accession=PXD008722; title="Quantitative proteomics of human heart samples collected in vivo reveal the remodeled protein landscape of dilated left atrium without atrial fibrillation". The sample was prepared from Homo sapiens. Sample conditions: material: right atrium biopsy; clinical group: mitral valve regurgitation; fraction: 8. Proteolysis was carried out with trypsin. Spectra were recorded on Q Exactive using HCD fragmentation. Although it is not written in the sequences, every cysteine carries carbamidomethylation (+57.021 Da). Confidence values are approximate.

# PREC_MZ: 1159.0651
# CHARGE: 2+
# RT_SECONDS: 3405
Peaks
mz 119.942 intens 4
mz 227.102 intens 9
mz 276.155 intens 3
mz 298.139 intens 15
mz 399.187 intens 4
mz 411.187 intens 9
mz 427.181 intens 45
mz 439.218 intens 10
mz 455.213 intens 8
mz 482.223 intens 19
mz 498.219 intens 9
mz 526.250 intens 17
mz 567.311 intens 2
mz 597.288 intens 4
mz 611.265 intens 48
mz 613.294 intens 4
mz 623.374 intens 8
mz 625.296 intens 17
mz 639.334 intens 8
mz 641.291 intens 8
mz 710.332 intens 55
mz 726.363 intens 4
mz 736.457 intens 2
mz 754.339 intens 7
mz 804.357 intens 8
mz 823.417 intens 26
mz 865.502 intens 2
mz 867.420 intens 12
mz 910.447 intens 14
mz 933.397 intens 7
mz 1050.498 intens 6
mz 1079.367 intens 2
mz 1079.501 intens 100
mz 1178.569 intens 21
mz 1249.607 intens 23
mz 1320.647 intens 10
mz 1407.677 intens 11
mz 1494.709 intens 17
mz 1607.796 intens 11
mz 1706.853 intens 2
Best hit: [Acetyl]-AAPEAEVLSSAAVPDLEWYEK
Est. probability: 0.99
Mods: acetylation on the N-terminus
Matched intensity: 91%
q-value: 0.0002
Protein: MAD2L1-binding protein (MAD2L1BP, Q15013)
Residues: 2-22
Organism: Homo sapiens
Fragment annotation: 276.16 is y2, 439.22 is y3, 625.30 is y4, 754.34 is y5, 867.42 is y6, 1079.50 is y8, 1178.57 is y9, 1249.61 is y10, 1320.65 is y11, 1407.68 is y12, 1494.71 is y13, 1607.80 is y14, 1706.85 is y15, 411.19 is b4, 482.22 is b5, 611.27 is b6, 710.33 is b7, 823.42 is b8, 910.45 is b9, 1050.50 is b11-H2O, 227.10 is int(PE), 298.14 is int(APE), 427.18 is int(PEAE), 455.21 is int(PDLE), 526.25 is int(PEAEV), 639.33 is int(PEAEVL), 641.29 is int(PDLEW), 804.36 is int(PDLEWY)